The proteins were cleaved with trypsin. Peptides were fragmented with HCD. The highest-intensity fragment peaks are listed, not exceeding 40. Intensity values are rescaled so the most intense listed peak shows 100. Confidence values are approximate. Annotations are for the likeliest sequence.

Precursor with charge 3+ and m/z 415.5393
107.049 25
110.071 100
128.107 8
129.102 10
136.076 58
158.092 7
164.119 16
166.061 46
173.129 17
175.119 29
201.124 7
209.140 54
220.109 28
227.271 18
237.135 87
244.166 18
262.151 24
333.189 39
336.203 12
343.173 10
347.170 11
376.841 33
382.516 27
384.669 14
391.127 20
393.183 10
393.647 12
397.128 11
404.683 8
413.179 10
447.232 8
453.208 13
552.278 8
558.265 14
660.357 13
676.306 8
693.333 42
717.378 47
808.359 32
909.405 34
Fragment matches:
  110.07 immonium H
  136.08 immonium Y
  158.09 y(1)-NH3
  173.13 int(VT-CO)
  175.12 y(1)
  201.12 int(VT)
  209.14 a(2)
  237.14 b(2)
  262.15 y(2)
  333.19 y(3)
  336.20 b(3)
  347.17 y(6)^2
  382.52 y(10)^3
  404.68 y(7)^2
  447.23 y(4)
  453.21 int(HVTD)
  552.28 b(5)
  676.31 y(6)-NH3
  693.33 y(6)
  808.36 y(7)
  909.41 y(8)
Leading candidate: VHVTDYT[-18.0106]NASR (90%)
Elemental formula: C53H81N17O18; Monoisotopic mass: 1243.5945 Da; Share of listed intensity explained: 63%; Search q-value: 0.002